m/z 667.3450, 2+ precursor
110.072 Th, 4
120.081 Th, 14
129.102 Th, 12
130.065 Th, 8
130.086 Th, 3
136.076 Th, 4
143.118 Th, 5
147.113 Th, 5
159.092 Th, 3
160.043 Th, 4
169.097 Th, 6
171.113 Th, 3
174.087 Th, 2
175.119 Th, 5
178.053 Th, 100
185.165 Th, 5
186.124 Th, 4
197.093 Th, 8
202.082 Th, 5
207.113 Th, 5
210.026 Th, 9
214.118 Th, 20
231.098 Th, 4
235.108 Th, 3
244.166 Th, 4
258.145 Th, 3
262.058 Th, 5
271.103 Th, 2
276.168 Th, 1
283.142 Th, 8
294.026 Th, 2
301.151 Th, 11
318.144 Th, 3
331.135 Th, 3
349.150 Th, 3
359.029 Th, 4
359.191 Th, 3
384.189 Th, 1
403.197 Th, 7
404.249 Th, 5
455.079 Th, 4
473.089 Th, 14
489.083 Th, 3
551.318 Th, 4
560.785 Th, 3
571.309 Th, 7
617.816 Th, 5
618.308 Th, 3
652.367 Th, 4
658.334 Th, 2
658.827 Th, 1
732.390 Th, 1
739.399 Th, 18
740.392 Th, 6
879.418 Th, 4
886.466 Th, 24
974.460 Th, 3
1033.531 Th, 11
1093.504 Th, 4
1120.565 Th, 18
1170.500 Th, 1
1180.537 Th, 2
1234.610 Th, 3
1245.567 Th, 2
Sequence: VNSFFSTFKEK 99%
Modified residues: none | Mass error: +3.0 ppm | Backbone bonds with an ion: 9 of 10 | Protein: Apolipoprotein A-IV (APOA4, P06727) | Observed mass: 1332.675 Da
Peak labels:
120.081  Imm-F
129.102  y1-H2O
130.086  y1-NH3
147.113  y1
186.124  a2
197.093  b2-NH3
214.118  b2
258.145  y2-H2O
283.142  b3-H2O
301.151  b3
349.150  int. NSF
404.249  y3
551.318  y4
560.785  y9^2
652.367  y5
658.334  parent-H2O^2
658.827  parent-NH3^2
739.399  y6
886.466  y7
1033.531  y8
1120.565  y9
1234.610  y10

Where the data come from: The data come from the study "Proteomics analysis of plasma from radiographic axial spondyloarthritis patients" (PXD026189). The biological material was derived from Homo sapiens. Sample details: material: depleted plasma; treatment: adalimumab; clinical group: axial spondyloarthritis, non-responder. Proteins were subjected to digestion with trypsin. Note that the instrument was Q Exactive HF.